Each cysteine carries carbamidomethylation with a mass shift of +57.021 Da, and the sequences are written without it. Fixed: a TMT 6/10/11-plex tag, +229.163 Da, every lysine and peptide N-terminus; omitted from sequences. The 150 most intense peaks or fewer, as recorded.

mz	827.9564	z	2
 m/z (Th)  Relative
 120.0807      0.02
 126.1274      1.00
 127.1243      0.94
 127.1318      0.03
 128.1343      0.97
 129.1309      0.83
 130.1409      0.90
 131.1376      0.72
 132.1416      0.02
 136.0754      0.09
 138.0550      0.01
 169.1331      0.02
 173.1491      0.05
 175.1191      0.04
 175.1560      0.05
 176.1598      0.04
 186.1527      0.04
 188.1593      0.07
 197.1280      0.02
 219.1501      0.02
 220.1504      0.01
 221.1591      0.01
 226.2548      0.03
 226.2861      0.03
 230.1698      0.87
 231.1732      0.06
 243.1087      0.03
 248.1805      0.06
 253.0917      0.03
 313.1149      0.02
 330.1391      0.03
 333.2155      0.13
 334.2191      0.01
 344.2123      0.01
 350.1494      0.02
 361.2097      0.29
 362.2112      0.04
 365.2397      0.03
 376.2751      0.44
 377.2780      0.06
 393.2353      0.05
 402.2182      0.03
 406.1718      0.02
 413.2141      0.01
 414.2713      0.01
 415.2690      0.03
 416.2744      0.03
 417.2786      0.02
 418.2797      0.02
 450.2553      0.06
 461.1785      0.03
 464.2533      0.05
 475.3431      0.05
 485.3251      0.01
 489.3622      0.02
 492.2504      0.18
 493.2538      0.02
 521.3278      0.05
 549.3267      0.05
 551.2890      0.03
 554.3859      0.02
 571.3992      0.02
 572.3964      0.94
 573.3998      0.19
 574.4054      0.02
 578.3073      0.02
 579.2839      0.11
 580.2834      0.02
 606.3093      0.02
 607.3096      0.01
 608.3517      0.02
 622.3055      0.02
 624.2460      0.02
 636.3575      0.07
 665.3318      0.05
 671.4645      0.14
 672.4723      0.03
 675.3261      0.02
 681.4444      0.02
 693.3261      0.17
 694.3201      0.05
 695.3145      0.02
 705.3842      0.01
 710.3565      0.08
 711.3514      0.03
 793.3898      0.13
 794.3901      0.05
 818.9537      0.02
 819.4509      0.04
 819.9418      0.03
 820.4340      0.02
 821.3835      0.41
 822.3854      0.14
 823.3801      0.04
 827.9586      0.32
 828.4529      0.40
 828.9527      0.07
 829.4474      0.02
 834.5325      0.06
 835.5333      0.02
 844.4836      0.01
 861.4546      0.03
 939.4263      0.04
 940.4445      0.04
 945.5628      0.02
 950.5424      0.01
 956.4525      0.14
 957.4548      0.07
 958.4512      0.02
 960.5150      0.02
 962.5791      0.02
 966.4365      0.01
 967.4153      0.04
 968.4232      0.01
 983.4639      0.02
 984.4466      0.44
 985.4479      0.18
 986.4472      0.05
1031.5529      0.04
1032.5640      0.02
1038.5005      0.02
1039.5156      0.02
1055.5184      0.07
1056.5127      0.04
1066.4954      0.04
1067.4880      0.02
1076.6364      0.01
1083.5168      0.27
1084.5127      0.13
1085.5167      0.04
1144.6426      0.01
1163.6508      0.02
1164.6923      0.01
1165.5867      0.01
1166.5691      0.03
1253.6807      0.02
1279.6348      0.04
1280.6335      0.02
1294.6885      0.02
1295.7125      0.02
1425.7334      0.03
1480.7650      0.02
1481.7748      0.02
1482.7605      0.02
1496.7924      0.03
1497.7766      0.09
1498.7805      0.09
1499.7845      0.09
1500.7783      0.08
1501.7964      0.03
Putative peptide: MMSNQYVPVK (confidence 0.99)
Molecular formula: C68[13C]8H125N15[15N]2O19S2 | Share of listed intensity explained: 84% | Bonds covered: 9 of 9 | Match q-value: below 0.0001 | Protein match: Uveal autoantigen with coiled-coil domains and ankyrin repeats (UACA, Q9BZF9) | Position in protein: 854-863 | Organism: Homo sapiens | Precursor neutral mass: 1653.898 Da
Peak assignments: 126.1274 reporter ion, 128.1343 reporter ion, 127.1243 reporter ion, 572.3964 y3+, 130.1409 reporter ion, 230.1698 intact tag, 129.1309 reporter ion, 131.1376 reporter ion, 376.2751 y1+, 984.4466 b6+, 821.3835 b5+, 828.4529 prec++ 13C, 827.9586 prec++, 361.2097 b1+, 1083.5168 b7+, 573.3998 y3+ 13C, 985.4479 b6+ 13C, 492.2504 b2+, 693.3261 b4+, 822.3854 b5+ 13C, 671.4645 y4+, 956.4525 a6+, 333.2155 a1+, 793.3898 a5+, 1084.5127 b7+ 13C, 579.2839 b3+, 136.0754 Y immonium, 828.9527 prec++ 13C2, 957.4548 a6+ 13C, 1055.5184 a7+, 377.2780 y1+ 13C, 834.5325 y5+, 231.1732 intact tag 13C, 986.4472 b6+ 13C2, 464.2533 a2+, 665.3318 a4+, 794.3901 a5+ 13C, 475.3431 y2+, 967.4153 b6-NH3+, 1085.5167 b7+ 13C2, 1066.4954 b7-NH3+, 362.2112 b1+ 13C, 1056.5127 a7+ 13C, 1279.6348 b9+, 672.4723 y4+ 13C, 551.2890 a3+, 243.1087 NQ internal, 330.1391 SNQ internal, 127.1318 reporter ion, 461.1785 MSNQ internal, 132.1416 reporter ion 13C, 169.1331 VP-CO internal, 406.1718 NQY internal, 835.5333 y5+ 13C, 1163.6508 y8+, 580.2834 b3+ 13C, 1280.6335 b9+ 13C, 818.9537 prec-H2O++, 554.3859 y3-H2O+, 574.4054 y3+ 13C2, 493.2538 b2+ 13C, 197.1280 VP internal, 962.5791 y6+, 829.4474 prec++ 13C3, 945.5628 y6-NH3+, 958.4512 a6+ 13C2, 1076.6364 y7+, 968.4232 b6-NH3+ 13C, 334.2191 a1+ 13C, 966.4365 b6-H2O+

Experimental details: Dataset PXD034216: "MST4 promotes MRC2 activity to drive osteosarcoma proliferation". Taxon: Homo sapiens. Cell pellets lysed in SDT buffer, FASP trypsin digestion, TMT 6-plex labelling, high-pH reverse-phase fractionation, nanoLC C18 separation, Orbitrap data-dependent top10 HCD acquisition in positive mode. Experimental condition: strain: SaOS-2; material: osteosarcoma cells; tmt mix: MST4 overexpression and empty vector control, three replicates each. Protein cleavage by trypsin. Tandem mass spectra were obtained on Orbitrap Fusion by means of HCD fragmentation.